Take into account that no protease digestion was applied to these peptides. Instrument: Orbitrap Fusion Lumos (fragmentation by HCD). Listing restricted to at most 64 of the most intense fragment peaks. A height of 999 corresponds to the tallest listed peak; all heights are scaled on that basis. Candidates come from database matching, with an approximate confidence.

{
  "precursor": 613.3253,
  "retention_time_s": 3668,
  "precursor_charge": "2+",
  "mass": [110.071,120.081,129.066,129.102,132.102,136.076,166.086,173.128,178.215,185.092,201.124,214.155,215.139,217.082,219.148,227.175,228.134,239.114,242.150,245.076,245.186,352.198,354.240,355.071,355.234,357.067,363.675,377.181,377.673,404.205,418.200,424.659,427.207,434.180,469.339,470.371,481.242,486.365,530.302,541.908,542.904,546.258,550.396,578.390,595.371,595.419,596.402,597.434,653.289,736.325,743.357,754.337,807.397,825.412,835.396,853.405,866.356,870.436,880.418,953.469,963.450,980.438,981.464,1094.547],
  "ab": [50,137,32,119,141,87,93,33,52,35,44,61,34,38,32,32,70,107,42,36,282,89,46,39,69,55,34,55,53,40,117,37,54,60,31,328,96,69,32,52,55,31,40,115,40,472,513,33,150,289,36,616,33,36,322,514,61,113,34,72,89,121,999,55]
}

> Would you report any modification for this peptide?
The answer is no.

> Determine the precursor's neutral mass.
The value is 1224.636 Da, the product of (m/z − 1.00728) and 2.

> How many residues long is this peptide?
It contains 11 residues.

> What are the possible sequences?
THLEGDTVQII
Est. probability: 0.99

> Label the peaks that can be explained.
m/z 981.46: b9
m/z 754.34: b7
m/z 853.41: b8
m/z 835.40: b8-H2O
m/z 736.33: b7-H2O
m/z 245.19: y2
m/z 653.29: b6
m/z 132.10: y1
m/z 418.20: b8-H2O^2
m/z 239.11: b2
m/z 481.24: b4
m/z 352.20: b3
m/z 963.45: b9-H2O
m/z 953.47: a9
m/z 228.13: int(VQ)
m/z 355.23: y3-H2O
m/z 214.16: int(QI-CO)
m/z 1094.55: b10
m/z 427.21: b8^2
m/z 377.67: b7^2
m/z 110.07: immonium H
m/z 201.12: int(TV)
m/z 242.15: int(QI)
m/z 217.08: int(DT)
m/z 825.41: a8
m/z 173.13: int(TV-CO)
m/z 227.18: y2-H2O